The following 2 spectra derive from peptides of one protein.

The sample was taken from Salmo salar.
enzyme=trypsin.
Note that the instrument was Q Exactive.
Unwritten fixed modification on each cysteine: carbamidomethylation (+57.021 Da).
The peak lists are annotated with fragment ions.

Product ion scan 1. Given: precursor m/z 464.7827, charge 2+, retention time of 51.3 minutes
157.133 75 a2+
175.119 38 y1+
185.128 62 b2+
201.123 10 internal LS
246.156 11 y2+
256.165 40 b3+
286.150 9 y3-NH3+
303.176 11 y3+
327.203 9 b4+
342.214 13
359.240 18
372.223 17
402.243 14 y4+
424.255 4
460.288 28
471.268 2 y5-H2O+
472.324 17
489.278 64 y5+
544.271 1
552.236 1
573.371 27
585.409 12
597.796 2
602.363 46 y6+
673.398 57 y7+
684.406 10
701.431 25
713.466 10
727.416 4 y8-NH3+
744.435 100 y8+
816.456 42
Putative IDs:
1. ALAALSVGAR (high)

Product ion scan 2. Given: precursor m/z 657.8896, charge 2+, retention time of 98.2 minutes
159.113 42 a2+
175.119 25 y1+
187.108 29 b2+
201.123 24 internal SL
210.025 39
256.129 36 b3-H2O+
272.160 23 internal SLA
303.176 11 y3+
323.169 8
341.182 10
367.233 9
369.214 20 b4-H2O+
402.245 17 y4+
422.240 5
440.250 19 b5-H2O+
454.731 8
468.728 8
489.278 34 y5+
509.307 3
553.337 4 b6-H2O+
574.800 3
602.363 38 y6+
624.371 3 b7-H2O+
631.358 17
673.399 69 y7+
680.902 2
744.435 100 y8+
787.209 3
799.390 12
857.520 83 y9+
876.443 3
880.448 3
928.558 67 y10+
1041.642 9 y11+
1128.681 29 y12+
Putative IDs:
1. SVSLALAALSVGAR (high)

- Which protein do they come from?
  Thyroxine-binding globulin (LOC106580072, A0A1S3NL72).

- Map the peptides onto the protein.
  SVSLALAALSVGAR (100-113), ALAALSVGAR (104-113).

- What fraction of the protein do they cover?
  In residues: 14 of 438, or 3%.